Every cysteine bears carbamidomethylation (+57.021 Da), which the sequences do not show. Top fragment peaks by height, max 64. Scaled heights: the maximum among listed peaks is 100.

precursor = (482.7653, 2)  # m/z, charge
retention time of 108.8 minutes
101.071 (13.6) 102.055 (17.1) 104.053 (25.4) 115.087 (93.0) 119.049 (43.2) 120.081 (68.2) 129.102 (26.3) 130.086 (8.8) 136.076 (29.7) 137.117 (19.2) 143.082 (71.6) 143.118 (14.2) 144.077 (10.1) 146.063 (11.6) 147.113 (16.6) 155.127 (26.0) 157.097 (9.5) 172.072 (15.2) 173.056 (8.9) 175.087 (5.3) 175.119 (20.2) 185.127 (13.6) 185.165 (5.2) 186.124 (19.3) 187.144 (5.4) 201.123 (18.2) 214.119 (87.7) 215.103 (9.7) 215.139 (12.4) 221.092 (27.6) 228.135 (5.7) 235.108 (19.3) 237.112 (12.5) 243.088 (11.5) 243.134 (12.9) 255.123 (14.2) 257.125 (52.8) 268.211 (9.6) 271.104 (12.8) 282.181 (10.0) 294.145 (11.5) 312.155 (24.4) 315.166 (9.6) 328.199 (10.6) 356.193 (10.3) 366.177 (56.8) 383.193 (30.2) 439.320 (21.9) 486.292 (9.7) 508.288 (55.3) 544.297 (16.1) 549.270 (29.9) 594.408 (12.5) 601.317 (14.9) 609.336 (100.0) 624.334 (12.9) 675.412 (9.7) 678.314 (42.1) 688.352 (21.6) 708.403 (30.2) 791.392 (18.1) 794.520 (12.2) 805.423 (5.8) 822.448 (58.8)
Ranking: {"[Carbamyl]-VNVTGIYR": 0.99}
Molecular formula: C42H69N13O13
Precursor mass error: +2.3 ppm
Bonds covered: 5 of 7
Protein's organism: Homo sapiens
Measured neutral mass: 963.516 Da
Residues whose order the peaks leave open: G5-Y7
Explained peaks:
115.087  a1
136.076  immonium Y
143.082  b1
175.119  y1
257.125  b2
315.166  NVT internal
328.199  a3
356.193  b3
508.288  y4
609.336  y5
708.403  y6
805.423  y7-NH3
822.448  y7

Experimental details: The biological source of the sample is Homo sapiens. The sample: material: cells; strain: 143B.TK- and its rho0 derivative (mixed); method: SILAC labelling, Q Exactive; silac mix: rho0 cells versus parental 143B.TK- cells. Proteins were proteolysed with trypsin. The fragments were produced by HCD.